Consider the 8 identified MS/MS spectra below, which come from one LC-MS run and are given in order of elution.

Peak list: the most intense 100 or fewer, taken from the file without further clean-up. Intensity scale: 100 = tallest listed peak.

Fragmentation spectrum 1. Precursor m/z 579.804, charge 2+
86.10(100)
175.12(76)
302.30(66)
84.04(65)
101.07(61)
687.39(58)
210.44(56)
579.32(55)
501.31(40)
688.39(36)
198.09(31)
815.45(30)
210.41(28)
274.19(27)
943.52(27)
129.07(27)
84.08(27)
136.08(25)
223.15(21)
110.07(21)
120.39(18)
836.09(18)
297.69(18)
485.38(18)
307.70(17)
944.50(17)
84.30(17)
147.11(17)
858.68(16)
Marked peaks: 84.04 imm(Q-NH3), 86.10 imm(L/I), 101.07 a1+, 129.07 internal GA, 175.12 y1+, 198.09 b2-H2O+, 274.19 y2+, 501.31 y4+, 687.39 y5+, 688.39 y5+ iso1, 815.45 y6+, 943.52 y8+
Suggested sequence: QSGAQWNLVR
Conf.: 0.99
Share of listed intensity explained: 56% | Protein: Peptidase S8/S53 domain-containing protein (G6F51_003424, A0A9P6YHU6)

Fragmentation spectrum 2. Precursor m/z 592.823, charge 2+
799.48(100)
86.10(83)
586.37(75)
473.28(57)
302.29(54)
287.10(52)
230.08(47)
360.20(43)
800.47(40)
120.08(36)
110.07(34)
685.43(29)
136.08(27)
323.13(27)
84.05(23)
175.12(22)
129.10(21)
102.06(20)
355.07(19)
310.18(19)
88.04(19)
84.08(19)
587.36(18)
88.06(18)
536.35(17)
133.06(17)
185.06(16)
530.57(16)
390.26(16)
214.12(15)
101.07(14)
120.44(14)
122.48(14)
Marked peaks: 84.05 imm(Q-NH3), 86.10 imm(L/I), 88.04 a1+, 101.07 imm(Q), 175.12 y1+, 214.12 internal VN, 230.08 b2+, 287.10 b3+, 360.20 y3+, 473.28 y4+, 586.37 y5+, 587.36 y5+ iso1, 685.43 y6+, 799.48 y7+
Suggested sequence: DNGVNVIIGQR
Conf.: 0.99
Share of listed intensity explained: 57% | Protein: ketol-acid reductoisomerase (NADP(+)) (G6F64_006512, A0A9P7BRH1)

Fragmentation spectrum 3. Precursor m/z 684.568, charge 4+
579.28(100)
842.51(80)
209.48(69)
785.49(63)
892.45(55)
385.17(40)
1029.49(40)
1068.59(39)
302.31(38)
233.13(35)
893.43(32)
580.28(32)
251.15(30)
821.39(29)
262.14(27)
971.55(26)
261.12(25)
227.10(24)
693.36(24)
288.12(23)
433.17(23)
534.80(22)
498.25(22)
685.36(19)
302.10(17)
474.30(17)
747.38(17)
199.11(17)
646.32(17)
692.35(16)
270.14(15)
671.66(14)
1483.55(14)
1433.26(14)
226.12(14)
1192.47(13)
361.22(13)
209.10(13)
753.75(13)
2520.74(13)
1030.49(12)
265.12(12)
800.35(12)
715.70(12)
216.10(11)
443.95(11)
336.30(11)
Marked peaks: 233.13 a2+, 261.12 b2+, 262.14 y2+, 270.14 internal PAT, 288.12 internal ATD, 385.17 internal PATD, 498.25 internal PATDI, 579.28 y5+, 580.28 y5+ iso1, 692.35 y6+, 821.39 y7+, 892.45 y8+, 1029.49 y9+, 1030.49 y9+ iso1
Suggested sequence: YPATDIHETSEGYELHAELPGYDK
Conf.: 0.90
Share of listed intensity explained: 38%

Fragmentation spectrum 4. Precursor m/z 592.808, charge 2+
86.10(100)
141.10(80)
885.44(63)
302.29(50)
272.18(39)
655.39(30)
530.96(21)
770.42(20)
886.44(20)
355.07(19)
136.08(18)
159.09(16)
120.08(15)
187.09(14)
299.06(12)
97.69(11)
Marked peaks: 86.10 imm(L/I), 159.09 imm(W), 272.18 y2+, 655.39 y6+, 770.42 y7+, 885.44 y8+, 886.44 y8+ iso1
Suggested sequence: LWDDGVINPR
Conf.: 0.90
Share of listed intensity explained: 54%

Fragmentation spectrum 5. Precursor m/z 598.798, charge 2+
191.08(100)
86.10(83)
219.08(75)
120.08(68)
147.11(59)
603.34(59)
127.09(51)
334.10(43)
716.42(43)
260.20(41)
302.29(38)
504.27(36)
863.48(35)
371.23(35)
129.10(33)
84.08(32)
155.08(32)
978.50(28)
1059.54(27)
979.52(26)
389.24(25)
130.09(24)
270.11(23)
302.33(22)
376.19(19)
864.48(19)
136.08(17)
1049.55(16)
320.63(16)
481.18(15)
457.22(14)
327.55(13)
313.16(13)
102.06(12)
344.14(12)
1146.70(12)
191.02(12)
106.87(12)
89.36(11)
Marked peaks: 84.08 imm(K-NH3), 86.10 imm(L/I), 102.06 imm(E), 120.08 imm(F), 129.10 y1-H2O+, 130.09 y1-NH3+, 147.11 y1+, 155.08 b2-CH4SO+, 191.08 a2+, 219.08 b2+, 260.20 y2+, 270.11 b3-CH4SO+, 334.10 b3+, 371.23 y3-H2O+, 376.19 internal DFL, 389.24 y3+, 481.18 b4+, 504.27 y4+, 603.34 y5+, 716.42 y6+, 863.48 y7+, 864.48 y7+ iso1, 978.50 y8+, 1049.55 y9+
Suggested sequence: M[+15.9949]ADFLVDELK
Conf.: 0.99
Share of listed intensity explained: 76%

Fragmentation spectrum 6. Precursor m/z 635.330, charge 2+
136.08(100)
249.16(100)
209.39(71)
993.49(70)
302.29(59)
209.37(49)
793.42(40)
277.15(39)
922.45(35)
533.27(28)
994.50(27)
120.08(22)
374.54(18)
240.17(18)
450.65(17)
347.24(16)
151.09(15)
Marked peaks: 120.08 imm(F), 136.08 imm(Y), 249.16 a2+, 277.15 b2+, 533.27 y5+, 793.42 y7+, 922.45 y8+, 993.49 y9+
Suggested sequence: YLAEFLTGEAR
Conf.: 0.90
Share of listed intensity explained: 60%

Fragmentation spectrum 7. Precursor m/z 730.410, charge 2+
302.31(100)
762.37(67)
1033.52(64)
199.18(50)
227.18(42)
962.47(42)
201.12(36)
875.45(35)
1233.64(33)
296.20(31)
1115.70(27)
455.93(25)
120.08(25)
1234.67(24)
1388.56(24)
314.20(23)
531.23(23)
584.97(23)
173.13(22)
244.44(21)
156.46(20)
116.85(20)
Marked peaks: 173.13 internal LS-CO, 199.18 a2+, 201.12 internal LS, 227.18 b2+, 296.20 b3-H2O+, 314.20 b3+, 762.37 y7+, 875.45 y8+, 1033.52 y10+, 1233.64 y12+
Suggested sequence: LLSLASLGSENLSR
Conf.: 0.90
Share of listed intensity explained: 52%

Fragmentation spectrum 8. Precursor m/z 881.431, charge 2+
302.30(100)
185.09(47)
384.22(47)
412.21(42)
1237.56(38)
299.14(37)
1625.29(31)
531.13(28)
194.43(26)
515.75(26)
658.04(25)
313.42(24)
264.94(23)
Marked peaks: 185.09 b2+, 299.14 b3+, 384.22 a4+, 412.21 b4+, 1237.56 y11+
Suggested sequence: SPNIIFDDADLDEAVK
Conf.: 0.90
Share of listed intensity explained: 43%

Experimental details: The study covers Hordeum vulgare and Rhizopus arrhizus. Brewer's spent grain, a brewing side stream, was fermented in solid state with the edible fungus Rhizopus oryzae to make a protein-rich extract for food use. Proteomics characterised the protein composition of raw and fermented spent grain and of protein extracts made from fermented and non-fermented grain, including different fermentation times. Proteins extracted in iST PreOmics Lyse buffer with focused ultrasonication, digested with the iST PreOmics kit; LC-MS/MS on a Q Exactive HF. The proteins had been digested by trypsin. The measurements used Q Exactive HF as the mass spectrometer and HCD for fragmentation.